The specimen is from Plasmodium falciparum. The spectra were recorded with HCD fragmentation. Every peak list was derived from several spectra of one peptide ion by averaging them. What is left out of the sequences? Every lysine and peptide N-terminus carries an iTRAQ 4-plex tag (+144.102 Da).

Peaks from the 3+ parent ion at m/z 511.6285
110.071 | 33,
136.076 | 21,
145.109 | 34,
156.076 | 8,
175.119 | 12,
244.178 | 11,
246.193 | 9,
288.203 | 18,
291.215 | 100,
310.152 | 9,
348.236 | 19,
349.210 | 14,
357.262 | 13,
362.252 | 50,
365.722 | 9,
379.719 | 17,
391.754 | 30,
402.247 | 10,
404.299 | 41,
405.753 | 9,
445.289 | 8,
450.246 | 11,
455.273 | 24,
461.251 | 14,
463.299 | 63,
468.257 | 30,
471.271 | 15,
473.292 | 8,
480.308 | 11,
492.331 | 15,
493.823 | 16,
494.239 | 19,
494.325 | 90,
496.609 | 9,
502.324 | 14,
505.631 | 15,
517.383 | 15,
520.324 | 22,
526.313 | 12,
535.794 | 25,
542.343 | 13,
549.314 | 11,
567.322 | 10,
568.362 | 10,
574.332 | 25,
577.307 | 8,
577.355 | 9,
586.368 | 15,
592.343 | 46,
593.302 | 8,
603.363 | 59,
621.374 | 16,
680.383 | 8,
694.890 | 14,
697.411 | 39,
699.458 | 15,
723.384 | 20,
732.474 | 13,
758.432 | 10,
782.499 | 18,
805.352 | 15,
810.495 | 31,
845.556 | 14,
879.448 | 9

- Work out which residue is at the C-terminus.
  Lysine, written K.

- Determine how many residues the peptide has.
  Length: 11 residues.

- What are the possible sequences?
  ERLPGIMETAK - very high, 99%

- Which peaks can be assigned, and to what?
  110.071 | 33 unknown,
136.076 | 21 unknown,
145.109 | 34 whole tag,
156.076 | 8 unknown,
175.119 | 12 unknown,
244.178 | 11 unknown,
246.193 | 9 unknown,
288.203 | 18 unknown,
291.215 | 100 y1,
310.152 | 9 unknown,
348.236 | 19 unknown,
349.210 | 14 b5++,
357.262 | 13 unknown,
362.252 | 50 y2,
365.722 | 9 unknown,
379.719 | 17 unknown,
391.754 | 30 unknown,
402.247 | 10 unknown,
404.299 | 41 unknown,
405.753 | 9 b6++,
445.289 | 8 y3-H2O,
450.246 | 11 unknown,
455.273 | 24 unknown,
461.251 | 14 unknown,
463.299 | 63 y3,
468.257 | 30 unknown,
471.271 | 15 b7++,
473.292 | 8 unknown,
480.308 | 11 unknown,
492.331 | 15 unknown,
493.823 | 16 unknown,
494.239 | 19 unknown,
494.325 | 90 unknown,
496.609 | 9 unknown,
502.324 | 14 unknown,
505.631 | 15 unknown,
517.383 | 15 unknown,
520.324 | 22 unknown,
526.313 | 12 b3-NH3,
535.794 | 25 b8++,
542.343 | 13 unknown,
549.314 | 11 unknown,
567.322 | 10 unknown,
568.362 | 10 unknown,
574.332 | 25 y4-H2O,
577.307 | 8 b9-H2O++,
577.355 | 9 unknown,
586.368 | 15 unknown,
592.343 | 46 y4,
593.302 | 8 unknown,
603.363 | 59 unknown,
621.374 | 16 unknown,
680.383 | 8 b5-NH3,
694.890 | 14 unknown,
697.411 | 39 b5,
699.458 | 15 unknown,
723.384 | 20 y5,
732.474 | 13 unknown,
758.432 | 10 unknown,
782.499 | 18 a6,
805.352 | 15 unknown,
810.495 | 31 b6,
845.556 | 14 unknown,
879.448 | 9 unknown

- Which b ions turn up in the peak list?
  b5, b6, b7 and b8.

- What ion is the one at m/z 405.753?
  m/z 405.753: b6++, the first 6 residues (ERLPGI), charge 2+.

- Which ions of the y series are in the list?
  y1, y2, y3, y4 and y5.